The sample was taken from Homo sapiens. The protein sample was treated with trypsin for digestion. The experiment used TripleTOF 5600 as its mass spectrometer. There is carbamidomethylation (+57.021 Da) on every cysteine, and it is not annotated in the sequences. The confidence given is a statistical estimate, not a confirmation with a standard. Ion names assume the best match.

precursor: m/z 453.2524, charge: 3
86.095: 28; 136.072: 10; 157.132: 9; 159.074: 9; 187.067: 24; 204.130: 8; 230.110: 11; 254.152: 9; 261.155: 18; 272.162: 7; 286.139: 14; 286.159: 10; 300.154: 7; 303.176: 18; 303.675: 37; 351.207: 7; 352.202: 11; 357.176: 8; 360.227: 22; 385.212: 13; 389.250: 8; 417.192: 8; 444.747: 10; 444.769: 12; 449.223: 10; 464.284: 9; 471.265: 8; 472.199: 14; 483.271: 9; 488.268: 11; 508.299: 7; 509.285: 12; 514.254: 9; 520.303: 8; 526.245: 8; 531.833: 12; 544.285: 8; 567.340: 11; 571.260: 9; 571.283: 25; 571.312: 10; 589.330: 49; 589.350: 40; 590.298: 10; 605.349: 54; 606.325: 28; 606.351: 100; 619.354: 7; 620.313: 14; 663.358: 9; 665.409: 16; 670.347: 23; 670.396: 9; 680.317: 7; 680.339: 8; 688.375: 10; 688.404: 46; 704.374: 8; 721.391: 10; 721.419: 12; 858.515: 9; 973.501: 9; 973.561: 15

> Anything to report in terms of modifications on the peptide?
Nope.

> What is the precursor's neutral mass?
1356.735 Da, found by subtracting 1.00728 from the m/z and multiplying the difference by 3.

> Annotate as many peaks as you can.
y(2) +NK (261.155), y(3) +V (360.227), y(5) +TQ (589.330), y(6) +V (688.404), y(8) +AV (858.515), b(3) +GEV (286.139), b(4) +V (385.212), b(6) +DA (571.283), b(7) +V (670.347), y(4)-17 (471.265), y(5)-18 (571.312), y(5)-18(2+) (286.159), y(6)-18 (670.396), a(2) (159.074)

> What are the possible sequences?
GEVVDAVVTQVNK
Reliability: confident, 99%
Runners-up: none close

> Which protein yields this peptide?
DNA-directed RNA polymerase II subunit RPB7 (POLR2G, P62487), residues 82 to 94.

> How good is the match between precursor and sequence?
The error is +7.7 ppm relative to the theoretical m/z of 453.2489.

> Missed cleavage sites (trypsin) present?
No site was missed.

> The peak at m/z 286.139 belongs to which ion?
At m/z 286.139 the ion is b(3), which denotes the first 3 residues (GEV), charge 1+.